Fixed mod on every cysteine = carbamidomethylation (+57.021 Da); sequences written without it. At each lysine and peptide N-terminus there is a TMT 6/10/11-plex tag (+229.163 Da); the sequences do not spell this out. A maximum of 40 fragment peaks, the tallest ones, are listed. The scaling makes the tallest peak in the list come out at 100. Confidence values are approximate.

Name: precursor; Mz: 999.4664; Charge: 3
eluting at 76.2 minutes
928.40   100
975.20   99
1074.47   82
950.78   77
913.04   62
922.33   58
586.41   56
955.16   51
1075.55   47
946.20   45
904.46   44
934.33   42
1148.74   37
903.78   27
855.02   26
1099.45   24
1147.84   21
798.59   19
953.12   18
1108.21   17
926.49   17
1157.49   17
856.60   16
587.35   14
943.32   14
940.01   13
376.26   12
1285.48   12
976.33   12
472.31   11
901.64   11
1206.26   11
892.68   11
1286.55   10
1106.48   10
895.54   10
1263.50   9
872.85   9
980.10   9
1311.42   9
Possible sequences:
  EIPFNEDPNPNTHSS(+79.97)GPST(+79.97)PLK, 0.20
  EIPFNEDPNPNTHS(+79.97)SGPST(+79.97)PLK, 0.15
  EIPFNEDPNPNTHSSGPS(+79.97)T(+79.97)PLK, 0.10
  EIPFNEDPNPNTHS(+79.97)SGPS(+79.97)TPLK, 0.10
Neutral mass: 2995.377 Da
Ions assigned, assuming the first: y(1) 376.26, b(2) 472.31, y(3) 586.41, y(3) M+1 587.35, y(13)++ 856.60, y(15)-H3PO4++ or y(14)++ 913.04, b(15)-H3PO4++ 946.20, y(15)-H2O++ 953.12, b(7) 1074.47, b(7) M+1 1075.55, b(18)-H2O++ 1106.48, y(8)-H2O or b(19)-H3PO4++ 1157.49, y(20)++ 1263.50, b(9) 1285.48, b(9) M+1 1286.55, b(21)++ or y(21)-NH3++ 1311.42

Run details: Organism of origin: Homo sapiens. Sample conditions: strain: HEK293T; material: cells; extract: phosphopeptide enrichment (Fe-NTA); fraction: 4. Protein cleavage by trypsin. Instrument: Orbitrap Fusion Lumos; fragmentation: CID. Expect fragment mass errors of up to 0.5 m/z.